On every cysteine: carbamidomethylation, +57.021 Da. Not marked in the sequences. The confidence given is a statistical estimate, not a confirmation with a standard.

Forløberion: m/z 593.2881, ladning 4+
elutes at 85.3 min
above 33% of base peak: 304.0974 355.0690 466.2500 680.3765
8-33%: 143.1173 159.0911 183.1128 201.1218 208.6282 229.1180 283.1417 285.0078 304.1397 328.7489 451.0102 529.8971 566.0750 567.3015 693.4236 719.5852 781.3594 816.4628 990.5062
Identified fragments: 201.1218: a2 | 229.1180: b2 | 466.2500: y4 | 567.3015: y5 | 680.3765: y6 | 990.5062: y8
Suggested sequence: IDSFQYHNDFIYFLTPHGR
How sure: good, 90%
Mods: none
Molecular formula: C112H152N28O30
Error: +0.2 ppm
Explained intensity: 34%

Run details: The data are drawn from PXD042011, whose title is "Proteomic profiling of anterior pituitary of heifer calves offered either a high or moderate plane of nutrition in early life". The sample comes from Bos taurus. Conditions of this sample: material: anterior pituitary; treatment: high plane of nutrition; time: 21 weeks of age. Proteins were digested with trypsin. Note that the data were acquired on Q Exactive HF with HCD fragmentation.